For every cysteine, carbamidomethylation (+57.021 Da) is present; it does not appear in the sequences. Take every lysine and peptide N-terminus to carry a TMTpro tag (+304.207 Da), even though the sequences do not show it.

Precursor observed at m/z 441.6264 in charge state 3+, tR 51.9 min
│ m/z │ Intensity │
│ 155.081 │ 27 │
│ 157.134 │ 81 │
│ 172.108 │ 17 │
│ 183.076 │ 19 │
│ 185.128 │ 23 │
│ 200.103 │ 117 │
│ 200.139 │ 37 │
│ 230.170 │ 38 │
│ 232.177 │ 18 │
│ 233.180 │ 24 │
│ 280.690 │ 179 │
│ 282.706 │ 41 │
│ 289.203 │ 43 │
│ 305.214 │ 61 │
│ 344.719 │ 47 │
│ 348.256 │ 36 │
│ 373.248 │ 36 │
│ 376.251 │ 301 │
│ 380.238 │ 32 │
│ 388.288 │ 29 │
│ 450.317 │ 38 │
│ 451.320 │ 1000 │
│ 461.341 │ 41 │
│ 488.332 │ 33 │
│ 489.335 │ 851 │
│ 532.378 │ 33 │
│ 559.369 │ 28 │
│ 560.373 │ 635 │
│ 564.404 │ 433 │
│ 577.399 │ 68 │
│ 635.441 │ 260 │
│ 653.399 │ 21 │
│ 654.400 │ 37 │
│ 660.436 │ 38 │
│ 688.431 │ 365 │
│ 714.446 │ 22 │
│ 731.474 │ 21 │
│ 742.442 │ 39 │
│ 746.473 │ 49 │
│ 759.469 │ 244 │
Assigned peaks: 451.320 y1, 564.404 y2, 282.706 y2^2, 635.441 y3, 376.251 b1, 489.335 b2, 560.373 b3, 688.431 b4, 759.469 b5, 746.473 y4-NH3, 742.442 b5-NH3, 348.256 a1, 461.341 a2, 532.378 a3, 660.436 a4, 731.474 a5, 157.134 internal-LA-CO, 172.108 internal-AQ-CO, 185.128 internal-LA, 200.103 internal-AQ, 305.214 whole tag
Ranking:
- ALAQAIK (0.75)
- ALAQALK (0.20)
I/L variants: identical fragment masses.

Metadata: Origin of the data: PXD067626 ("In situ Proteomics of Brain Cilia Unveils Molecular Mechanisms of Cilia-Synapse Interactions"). The specimen is from Mus musculus. Conditions of this sample: extract: streptavidin-enriched biotinylated proteins; fraction: fraction 10. Digestion enzyme: trypsin. Precursor fragmentation: HCD.